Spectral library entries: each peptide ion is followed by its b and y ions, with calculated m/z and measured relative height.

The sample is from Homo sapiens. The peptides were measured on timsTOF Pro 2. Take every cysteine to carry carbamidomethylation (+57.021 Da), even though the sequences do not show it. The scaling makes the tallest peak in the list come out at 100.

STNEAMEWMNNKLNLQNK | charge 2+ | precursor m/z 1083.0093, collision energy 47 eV
261.156 86 y2
303.130 55 b3
389.214 44 y3
432.173 36 b4
502.298 95 y4
503.210 33 b5
616.341 15 y5
634.250 100 b6
763.293 53 b7
857.520 35 y7
971.563 55 y8
1080.412 17 b9
1085.606 15 y9
1216.647 42 y10
1402.726 33 y11
1531.769 42 y12
1549.677 20 b13
1662.809 52 y13
1663.720 15 b14

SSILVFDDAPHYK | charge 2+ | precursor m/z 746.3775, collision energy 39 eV
288.155 57 b3
310.176 36 y2
401.239 14 b4
447.235 16 y3
500.308 100 b5
544.288 58 y4
615.325 40 y5
730.352 49 y6
845.379 12 y7
992.447 47 y8
1091.516 26 y9
1204.600 52 y10

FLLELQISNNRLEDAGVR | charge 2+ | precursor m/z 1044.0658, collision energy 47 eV
402.246 100 y4
503.286 16 b4
517.273 14 y5
616.370 14 b5
1029.544 33 y9
1328.732 61 b11
1570.859 54 b13
1685.886 20 b14

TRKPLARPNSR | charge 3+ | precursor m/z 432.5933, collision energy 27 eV
376.194 50 y3
386.251 89 b3
407.238 52 y7(2+)
455.764 90 y8(2+)
460.793 63 b8(2+)
473.247 100 y4
519.812 45 y9(2+)
596.388 21 b5
667.425 10 b6
700.385 35 y6
910.522 48 y8